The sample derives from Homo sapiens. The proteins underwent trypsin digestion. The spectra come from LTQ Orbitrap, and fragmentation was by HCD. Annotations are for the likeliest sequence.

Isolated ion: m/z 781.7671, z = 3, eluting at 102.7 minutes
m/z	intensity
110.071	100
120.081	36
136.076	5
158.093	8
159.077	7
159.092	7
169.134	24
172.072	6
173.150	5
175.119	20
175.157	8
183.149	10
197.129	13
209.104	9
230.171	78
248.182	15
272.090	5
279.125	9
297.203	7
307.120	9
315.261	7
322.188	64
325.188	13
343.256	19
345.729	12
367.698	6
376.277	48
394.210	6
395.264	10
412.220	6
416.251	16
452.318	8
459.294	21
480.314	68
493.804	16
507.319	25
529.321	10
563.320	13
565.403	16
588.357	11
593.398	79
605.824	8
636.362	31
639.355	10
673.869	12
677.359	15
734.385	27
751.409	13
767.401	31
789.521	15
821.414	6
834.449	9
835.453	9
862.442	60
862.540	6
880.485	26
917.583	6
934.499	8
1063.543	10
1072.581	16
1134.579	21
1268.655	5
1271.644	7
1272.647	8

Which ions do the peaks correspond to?
y_1 +K(+229.16) (376.277), y_2 +M (507.319), y_3 +E (636.362), y_4 +M (767.401), y_5 +L (880.485), y_9 (1268.655), b_1 +(+229.16)-L (343.256), b_2 +H (480.314), b_3 +I (593.398), b_3^2 (297.203), b_4^2 +P (345.729), b_5 +V (789.521), b_5^2 (395.264), b_6 +Q (917.583), b_6^2 (459.294), b_10^2 (639.355), b_7-18^2 (493.804), b_8-18^2 (529.321), b_11-18^2 (673.869), a_1 (315.261), a_2 (452.318), a_3 (565.403), internal SA (159.077), internal PV-28 (169.134), internal PV (197.129), internal PVQ (325.188), internal PVQS (412.220), imm(H) (110.071), cleaved tag (230.171)

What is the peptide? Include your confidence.
(+229.16)-LHIPVQSASDSVLMEMK(+229.16) (confidence 0.99)